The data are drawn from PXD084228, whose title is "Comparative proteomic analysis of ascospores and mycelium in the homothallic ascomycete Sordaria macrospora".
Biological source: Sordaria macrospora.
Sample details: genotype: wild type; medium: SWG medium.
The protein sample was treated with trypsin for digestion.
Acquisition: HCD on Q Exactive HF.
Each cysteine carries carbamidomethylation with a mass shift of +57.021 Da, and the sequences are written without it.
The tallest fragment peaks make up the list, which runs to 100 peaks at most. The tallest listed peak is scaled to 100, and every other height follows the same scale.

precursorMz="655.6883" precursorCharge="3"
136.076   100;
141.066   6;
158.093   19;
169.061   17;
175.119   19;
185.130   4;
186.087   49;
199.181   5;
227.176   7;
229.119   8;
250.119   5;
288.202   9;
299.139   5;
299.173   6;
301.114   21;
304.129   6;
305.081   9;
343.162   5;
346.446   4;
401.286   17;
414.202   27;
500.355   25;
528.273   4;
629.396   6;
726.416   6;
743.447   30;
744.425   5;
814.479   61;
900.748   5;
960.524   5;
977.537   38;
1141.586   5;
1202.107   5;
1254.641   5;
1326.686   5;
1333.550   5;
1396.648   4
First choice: NADLILANYYANEVLLR, 0.99
Molecular formula: C89H141N23O27
Mass error: +3.2 ppm
Cleavages seen: 12 of 16
From protein: Curved DNA-binding protein (SMACR_01860, A0A8S8ZYR5)
Species: Sordaria macrospora
Order not shown by the fragments: N1-A2, I5-A7, N8-Y9
Ions assigned: {"136.076": "imm(Y)", "158.093": "a2", "169.061": "b2-17", "175.119": "y1", "185.130": "internal LA", "186.087": "b2", "199.181": "internal LI-28", "227.176": "internal LI", "229.119": "internal DL", "288.202": "y2", "299.173": "internal LAN", "301.114": "b3", "343.162": "internal NEV", "401.286": "y3", "414.202": "b4", "500.355": "y4", "629.396": "y5", "726.416": "y6-17", "743.447": "y6", "814.479": "y7", "960.524": "y8-17", "977.537": "y8", "1254.641": "y10"}